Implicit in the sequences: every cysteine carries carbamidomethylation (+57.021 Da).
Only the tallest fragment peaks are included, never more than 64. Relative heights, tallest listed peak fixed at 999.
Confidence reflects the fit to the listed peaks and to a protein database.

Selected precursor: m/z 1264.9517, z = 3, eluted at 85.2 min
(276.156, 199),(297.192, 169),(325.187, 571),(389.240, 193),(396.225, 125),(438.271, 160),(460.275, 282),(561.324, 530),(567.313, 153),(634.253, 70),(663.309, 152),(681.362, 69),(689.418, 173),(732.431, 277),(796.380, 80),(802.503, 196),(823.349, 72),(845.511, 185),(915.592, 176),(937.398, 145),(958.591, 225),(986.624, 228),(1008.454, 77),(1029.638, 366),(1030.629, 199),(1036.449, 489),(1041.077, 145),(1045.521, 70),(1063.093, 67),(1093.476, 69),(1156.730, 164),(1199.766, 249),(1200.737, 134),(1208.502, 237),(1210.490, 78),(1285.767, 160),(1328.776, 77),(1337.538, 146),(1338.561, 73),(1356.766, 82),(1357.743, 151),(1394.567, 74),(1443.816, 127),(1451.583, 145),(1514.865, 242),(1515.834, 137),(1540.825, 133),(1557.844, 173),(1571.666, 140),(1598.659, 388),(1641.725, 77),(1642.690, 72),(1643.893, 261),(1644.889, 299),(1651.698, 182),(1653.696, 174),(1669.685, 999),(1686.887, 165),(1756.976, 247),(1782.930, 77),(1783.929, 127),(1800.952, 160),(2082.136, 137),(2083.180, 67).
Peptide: KYGQDACNVGDEGGFAPNILENDEGLALLK(+43.01)TAIEK
Est. probability: 0.90
Could also be: none found
Modifications: carbamylation on K30
Chemical formula: C163H258N44O58S
Error: +0.5 ppm
Matched intensity: 61%
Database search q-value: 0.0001
Protein: Enolase (DPMN_159151, A0A9D4IQG2)
Protein's organism: Dreissena polymorpha
Observed mass: 3791.833 Da
Order not fixed by the main ion series: K1-A6, P17-L20, E24-L26, E34-K35
Assigned peaks: [(276.156, "y2"), (325.187, "PNI internal"), (389.240, "y3"), (396.225, "APNI internal"), (438.271, "PNIL internal"), (460.275, "y4"), (561.324, "y5"), (567.313, "PNILE internal"), (663.309, "b6"), (681.362, "PNILEN internal"), (732.431, "y6"), (823.349, "b7"), (845.511, "y7"), (937.398, "b8"), (958.591, "y8"), (1008.454, "a9"), (1029.638, "y9"), (1036.449, "b9"), (1093.476, "b10"), (1208.502, "b11"), (1328.776, "y12"), (1337.538, "b12"), (1394.567, "b13"), (1443.816, "y13"), (1451.583, "b14"), (1540.825, "y14-NH3"), (1557.844, "y14"), (1598.659, "b15"), (1651.698, "b16-H2O"), (1669.685, "b16"), (1686.887, "y15"), (1782.930, "y16-NH3"), (1783.929, "y16-NH3+i")]

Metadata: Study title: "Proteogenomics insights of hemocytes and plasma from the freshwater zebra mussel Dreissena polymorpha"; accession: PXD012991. The sample originates from Dreissena polymorpha. Protein cleavage by trypsin. Spectrometer: Q Exactive.